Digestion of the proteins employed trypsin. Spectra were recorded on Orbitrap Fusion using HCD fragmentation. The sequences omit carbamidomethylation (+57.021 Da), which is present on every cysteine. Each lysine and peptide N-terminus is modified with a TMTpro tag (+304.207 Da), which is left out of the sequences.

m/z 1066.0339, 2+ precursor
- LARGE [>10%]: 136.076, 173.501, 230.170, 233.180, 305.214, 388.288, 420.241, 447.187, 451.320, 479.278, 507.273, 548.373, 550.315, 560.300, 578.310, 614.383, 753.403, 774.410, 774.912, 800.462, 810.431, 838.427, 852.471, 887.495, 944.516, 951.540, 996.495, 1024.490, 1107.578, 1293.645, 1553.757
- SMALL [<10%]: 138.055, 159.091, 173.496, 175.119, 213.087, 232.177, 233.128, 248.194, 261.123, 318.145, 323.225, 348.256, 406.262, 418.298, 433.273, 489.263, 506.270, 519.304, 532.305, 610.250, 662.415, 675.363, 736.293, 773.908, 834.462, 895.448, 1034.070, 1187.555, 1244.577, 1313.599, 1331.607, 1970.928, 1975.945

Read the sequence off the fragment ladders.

The precursor appears at m/z 1066.0339 with charge 2+; its neutral mass is 2130.053 Da.

y series, read from the C-terminus, starting from water plus a proton (19.018):
y1 451.320: +432.302 = K(+304.21)
y2 614.383: +163.063 = Y
y3 800.462: +186.079 = W
y4 887.495: +87.033 = S
y5 944.516: +57.021 = G
y6 1107.578: +163.062 = Y
y? 1293.645: +186.067 = possibly W, or A + D, or E + G
y? 1553.757: +260.112 = possibly L/I + M(+15.99), or P + Y
Interval from the last y ion to the full peptide (MH+): 577.30 = possibly C(+57.02) + L/I, or S + W, after taking off the terminal +304.21

b series | from N-terminus | start H+ (1.007):
b1 420.241: +419.234 = D with the terminal +304.21
b2 507.273: +87.032 = S
b3 578.310: +71.037 = A
b4 675.363: +97.053 = P
b5 838.427: +163.064 = Y
b6 895.448: +57.021 = G
b7 1024.490: +129.042 = E
b8 1187.555: +163.065 = Y
b9 1244.577: +57.022 = G
b10 1331.607: +87.030 = S
Last b -> MH+ - H2O (whole peptide): 781.44 = residues left unassigned

Match: DSAPYGEYGSWYK, calculated mass 2130.056 Da.

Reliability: 0.99
Identified fragments: imm(Y) (136.076) | imm(W) (159.091) | int(PY-CO) (233.128) | int(PY) (261.123) | cleaved tag (305.214) | int(PYG) (318.145) | b1 (420.241) | int(PYGE) (447.187) | y1 (451.320) | a2 (479.278) | b2-H2O (489.263) | b2 (507.273) | a3 (550.315) | b3-H2O (560.300) | b3 (578.310) | int(PYGEY) (610.250) | y2 (614.383) | b4 (675.363) | y3 (800.462) | a5 (810.431) | b5 (838.427) | y4 (887.495) | b6 (895.448) | y5 (944.516) | a7 (996.495) | b7 (1024.490) | y6 (1107.578) | b8 (1187.555) | b9 (1244.577) | y8 (1293.645) | b10-H2O (1313.599) | b10 (1331.607) | y10 (1553.757)